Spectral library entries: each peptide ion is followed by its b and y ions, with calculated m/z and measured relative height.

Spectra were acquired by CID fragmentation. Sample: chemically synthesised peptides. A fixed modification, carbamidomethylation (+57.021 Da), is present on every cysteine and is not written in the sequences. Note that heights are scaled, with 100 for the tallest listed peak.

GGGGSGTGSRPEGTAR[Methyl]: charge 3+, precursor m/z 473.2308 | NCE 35
172.072: 2 [b3]
229.093: 6 [b4]
316.125: 10 [b5]
322.672: 7 [y6++]
361.219: 1 [y3]
373.147: 3 [b6]
387.678: 3 [b10++]
400.722: 6 [y7++]
418.241: 4 [y4]
436.204: 2 [b11++]
444.238: 6 [y8++]
472.749: 3 [y9++]
523.273: 34 [y10++]
547.283: 2 [y5]
551.784: 100 [y11++]
595.300: 46 [y12++]
615.279: 5 [b15++]
618.248: 3 [b9]
623.810: 19 [y13++]
644.336: 17 [y6]
652.321: 17 [y14++]
774.349: 2 [b10]

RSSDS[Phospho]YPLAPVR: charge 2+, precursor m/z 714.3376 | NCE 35
244.140: 15 [b2]
274.187: 5 [y2]
326.711: 5 [y6++]
331.172: 6 [b3]
371.240: 41 [y3]
388.634: 5 [b6++]
408.242: 4 [y7++]
437.161: 5 [b7++]
442.277: 24 [y4]
446.199: 100 [b4]
491.742: 3 [y8++]
493.703: 6 [b8++]
529.221: 44 [b9++]
549.255: 2 [y9++]
555.361: 3 [y5]
592.771: 13 [y10++]
613.198: 10 [b5]
627.282: 32 [b11++]
636.287: 28 [y11++]
652.414: 93 [y6]
776.261: 6 [b6]
815.477: 75 [y7]
873.314: 4 [b7]
982.476: 39 [y8]
986.398: 12 [b8]
1057.435: 31 [b9]
1097.503: 2 [y9]
1154.488: 4 [b10]
1184.535: 8 [y10]
1253.556: 13 [b11]
1271.567: 3 [y11]

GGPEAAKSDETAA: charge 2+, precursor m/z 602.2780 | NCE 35
262.140: 2 [y3]
341.146: 4 [b4]
391.182: 1 [y4]
412.183: 10 [b5]
471.712: 2 [b10++]
483.220: 29 [b6]
506.209: 1 [y5]
522.236: 18 [b11++]
545.257: 16 [y11++]
557.754: 100 [b12++]
593.241: 12 [y6]
611.315: 11 [b7]
698.347: 3 [b8]
721.336: 12 [y7]
792.373: 18 [y8]
813.374: 5 [b9]
863.411: 7 [y9]
942.416: 14 [b10]
1043.464: 19 [b11]

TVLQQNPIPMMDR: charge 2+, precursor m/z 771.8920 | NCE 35
290.146: 2 [y2]
314.207: 2 [b3]
421.186: 5 [y3]
442.266: 3 [b4]
551.263: 1 [y9++]
552.227: 4 [y4]
570.325: 6 [b5]
615.292: 7 [y10++]
649.280: 100 [y5]
671.834: 31 [y11++]
684.367: 16 [b6]
762.364: 14 [y6]
781.420: 3 [b7]
859.416: 42 [y7]
894.504: 37 [b8]
973.459: 19 [y8]
991.557: 2 [b9]
1101.518: 10 [y9]
1122.598: 4 [b10]
1229.577: 2 [y10]
1253.638: 3 [b11]
1342.661: 2 [y11]
1368.665: 4 [b12]

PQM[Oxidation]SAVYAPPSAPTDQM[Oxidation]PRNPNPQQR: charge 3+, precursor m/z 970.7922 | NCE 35
373.154: 4 [b3]
460.186: 1 [b4]
531.223: 3 [b5]
630.292: 7 [b6]
691.341: 7 [y11++]
793.355: 5 [b7]
847.905: 6 [y14++]
864.392: 18 [b8]
883.424: 2 [y15++]
926.940: 5 [y16++]
1023.992: 100 [y18++]
1059.511: 30 [y19++]
1141.043: 44 [y20++]
1190.577: 23 [y21++]
1192.044: 13 [b22++]
1226.095: 4 [y22++]
1269.611: 8 [y23++]
1343.129: 9 [y24++]
1381.675: 2 [y11]

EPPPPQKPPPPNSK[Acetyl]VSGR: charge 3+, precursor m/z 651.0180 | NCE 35
492.267: 10 [y9++]
540.793: 20 [y10++]
589.320: 80 [y11++]
638.838: 30 [b12++]
765.923: 50 [y14++]
814.449: 80 [y15++]
862.976: 100 [y16++]
886.474: 30 [y8]
983.527: 20 [y9]

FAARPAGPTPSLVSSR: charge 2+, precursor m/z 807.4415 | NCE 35
290.150: 2 [b3]
349.183: 3 [y3]
423.738: 1 [y8++]
435.235: 1 [b9++]
446.251: 28 [b4]
448.251: 3 [y4]
472.264: 1 [y9++]
483.761: 2 [b10++]
500.775: 1 [y10++]
527.277: 3 [b11++]
536.293: 1 [y11++]
543.304: 2 [b5]
561.336: 5 [y5]
583.819: 3 [b12++]
584.820: 9 [y12++]
614.341: 6 [b6]
633.354: 7 [b13++]
648.367: 3 [y6]
662.870: 5 [y13++]
671.362: 6 [b7]
676.870: 2 [b14++]
698.389: 5 [y14++]
720.386: 2 [b15++]
733.907: 4 [y15++]
745.420: 18 [y7]
768.415: 7 [b8]
846.468: 2 [y8]
869.463: 17 [b9]
943.521: 13 [y9]
966.516: 1 [b10]
1000.542: 18 [y10]
1053.548: 4 [b11]
1071.579: 7 [y11]
1166.632: 9 [b12]
1168.632: 100 [y12]
1265.700: 13 [b13]
1352.732: 4 [b14]
1439.764: 9 [b15]

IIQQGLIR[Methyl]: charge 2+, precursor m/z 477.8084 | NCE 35
189.135: 14 [y1]
227.175: 29 [b2]
302.219: 22 [y2]
355.234: 60 [b3]
364.724: 89 [y6++]
415.303: 5 [y3]
421.266: 14 [y7++]
472.324: 34 [y4]
483.293: 1 [b4]
540.314: 4 [b5]
600.383: 49 [y5]
653.398: 7 [b6]
728.441: 100 [y6]
766.482: 9 [b7]
841.525: 3 [y7]

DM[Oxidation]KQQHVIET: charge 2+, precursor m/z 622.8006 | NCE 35
249.108: 6 [y2]
263.070: 6 [b2]
362.192: 6 [y3]
391.165: 2 [b3]
392.674: 3 [b6++]
442.208: 15 [b7++]
461.261: 3 [y4]
491.769: 8 [y8++]
498.750: 39 [b8++]
519.223: 6 [b4]
563.271: 100 [b9++]
565.287: 61 [y9++]
598.320: 14 [y5]
647.282: 5 [b5]
726.378: 2 [y6]
784.341: 9 [b6]
854.437: 5 [y7]
883.409: 27 [b7]
982.532: 6 [y8]
996.493: 24 [b8]

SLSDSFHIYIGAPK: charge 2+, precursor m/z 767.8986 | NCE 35
244.166: 19 [y2]
288.155: 2 [b3]
315.203: 5 [y3]
372.224: 23 [y4]
403.182: 2 [b4]
444.217: 1 [b8++]
449.761: 7 [y8++]
485.308: 19 [y5]
490.214: 4 [b5]
523.295: 3 [y9++]
566.811: 21 [y10++]
610.801: 2 [b11++]
624.325: 16 [y11++]
637.283: 3 [b6]
646.320: 2 [b12++]
648.372: 52 [y6]
667.841: 100 [y12++]
724.383: 9 [y13++]
761.456: 31 [y7]
774.342: 10 [b7]
887.426: 39 [b8]
898.515: 66 [y8]
1045.583: 25 [y9]
1050.489: 24 [b9]
1132.615: 18 [y10]
1163.573: 37 [b10]
1220.595: 14 [b11]
1247.642: 9 [y11]
1291.632: 62 [b12]
1334.674: 23 [y12]

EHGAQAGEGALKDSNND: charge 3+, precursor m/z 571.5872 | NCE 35
248.088: 4 [y2]
326.146: 2 [b7++]
362.131: 6 [y3]
390.667: 15 [b8++]
395.167: 4 [b4]
403.188: 6 [y7++]
419.178: 13 [b9++]
438.707: 2 [y8++]
449.163: 3 [y4]
454.696: 60 [b10++]
467.217: 7 [y9++]
511.239: 39 [b11++]
523.226: 6 [b5]
531.739: 5 [y10++]
560.249: 100 [y11++]
564.190: 2 [y5]
575.286: 2 [b12++]
594.263: 3 [b6]
595.768: 2 [y12++]
632.799: 9 [b13++]
651.284: 5 [b7]
659.797: 2 [y13++]
676.315: 36 [b14++]
692.285: 22 [y6]
723.826: 5 [y15++]
733.337: 29 [b15++]
780.327: 10 [b8]
790.358: 18 [b16++]
805.369: 18 [y7]
837.349: 5 [b9]
876.406: 2 [y8]
908.386: 10 [b10]
933.427: 4 [y9]
1021.470: 5 [b11]

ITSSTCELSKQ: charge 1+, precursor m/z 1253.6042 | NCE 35
362.203: 4 [y3]
389.203: 2 [b4]
475.287: 12 [y4]
490.251: 7 [b5]
604.330: 14 [y5]
650.281: 3 [b6]
764.361: 25 [y6]
779.324: 28 [b7]
865.408: 24 [y7]
892.408: 57 [b8]
952.440: 29 [y8]
979.440: 43 [b9]
1039.472: 53 [y9]
1107.535: 100 [b10]
1140.520: 13 [y10]